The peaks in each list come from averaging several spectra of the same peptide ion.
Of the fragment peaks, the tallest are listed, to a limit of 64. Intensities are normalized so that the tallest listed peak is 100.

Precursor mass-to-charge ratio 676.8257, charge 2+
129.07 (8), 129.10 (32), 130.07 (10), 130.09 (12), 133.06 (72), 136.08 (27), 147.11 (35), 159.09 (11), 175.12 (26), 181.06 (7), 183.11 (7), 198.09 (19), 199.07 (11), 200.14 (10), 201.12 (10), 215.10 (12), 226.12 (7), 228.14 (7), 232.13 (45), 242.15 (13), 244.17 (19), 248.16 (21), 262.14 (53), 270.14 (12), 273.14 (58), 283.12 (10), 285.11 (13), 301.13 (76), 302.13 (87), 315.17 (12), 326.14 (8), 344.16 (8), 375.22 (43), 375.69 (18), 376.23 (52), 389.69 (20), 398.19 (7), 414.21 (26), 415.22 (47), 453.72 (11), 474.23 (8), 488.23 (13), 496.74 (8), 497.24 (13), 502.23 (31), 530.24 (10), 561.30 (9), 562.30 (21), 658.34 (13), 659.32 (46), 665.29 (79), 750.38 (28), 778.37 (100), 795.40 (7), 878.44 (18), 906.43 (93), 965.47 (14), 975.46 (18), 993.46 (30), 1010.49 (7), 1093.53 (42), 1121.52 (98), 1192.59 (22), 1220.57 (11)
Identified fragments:
133.06 y1 +N
232.13 y2 +V
502.23 b4
665.29 b5 +Y
778.37 b6 +L
389.69 b6²⁺
906.43 b7 +Q
453.72 b7²⁺
993.46 b8 +S
497.24 b8²⁺
1121.52 b9 +Q
215.10 y2-NH3
975.46 b8-H2O
488.23 b8-H2O²⁺
474.23 a4
750.38 a6
878.44 a7
965.47 a8
1093.53 a9
315.17 int(SQV)
326.14 int(QSQ-H2O)
344.16 int(QSQ)
136.08 Imm-Y
Sequences that fit: {"SREEYLQSQVN": 0.99}
Elemental formula: C56H89N17O22
Monoisotopic mass: 1351.6368 Da
Backbone bonds with an ion: 7 of 10
Source protein: Uncharacterized protein YcgB (ycgB, P29013)

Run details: This one is from Escherichia coli. Fragmentation type: HCD.